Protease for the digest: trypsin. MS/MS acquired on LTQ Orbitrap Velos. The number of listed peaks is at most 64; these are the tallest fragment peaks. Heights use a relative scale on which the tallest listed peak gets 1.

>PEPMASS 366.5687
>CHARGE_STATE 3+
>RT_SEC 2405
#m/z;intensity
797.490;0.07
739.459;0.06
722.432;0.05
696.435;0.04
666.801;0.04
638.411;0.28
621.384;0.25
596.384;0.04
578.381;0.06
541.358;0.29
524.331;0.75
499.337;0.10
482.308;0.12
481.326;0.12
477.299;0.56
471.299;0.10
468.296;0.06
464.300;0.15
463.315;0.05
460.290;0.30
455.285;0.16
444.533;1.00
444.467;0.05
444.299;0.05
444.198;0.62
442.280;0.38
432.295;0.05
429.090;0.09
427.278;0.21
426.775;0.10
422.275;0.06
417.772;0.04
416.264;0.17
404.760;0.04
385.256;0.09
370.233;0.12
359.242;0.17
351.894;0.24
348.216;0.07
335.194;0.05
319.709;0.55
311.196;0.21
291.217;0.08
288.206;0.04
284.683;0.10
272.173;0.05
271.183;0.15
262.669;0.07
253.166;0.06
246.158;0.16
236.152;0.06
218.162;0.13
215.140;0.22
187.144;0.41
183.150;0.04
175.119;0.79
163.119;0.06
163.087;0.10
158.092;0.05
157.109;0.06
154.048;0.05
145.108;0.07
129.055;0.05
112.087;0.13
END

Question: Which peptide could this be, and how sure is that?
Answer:
1. [iTRAQ4plex]-TLTPPLRR	0.99

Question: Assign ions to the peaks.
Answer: 112.09 = Imm-R-NH3, 145.11 = tag ion, 157.11 = y1-H2O+, 158.09 = y1-NH3+, 175.12 = y1+, 187.14 = internal LT-CO, 215.14 = internal LT, 218.16 = a1+, 246.16 = b1+, 262.67 = y4-NH3++, 271.18 = y4++, 311.20 = y5-NH3++, 319.71 = y5++, 359.24 = b2+, 370.23 = y6++, 417.77 = y7-H2O++, 426.78 = y7++, 427.28 = y3-NH3+, 432.30 = a3+, 442.28 = b3-H2O+, 460.29 = b3+, 464.30 = internal PPLR, 524.33 = y4-NH3+, 541.36 = y4+, 621.38 = y5-NH3+, 638.41 = y5+, 722.43 = y6-NH3+, 739.46 = y6+

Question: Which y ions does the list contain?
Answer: y1, y4, y5, y6 and y7.

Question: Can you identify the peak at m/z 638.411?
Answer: The peak at m/z 638.411 is the ion y5+, which here means the last 5 residues (PPLRR), charge 1+.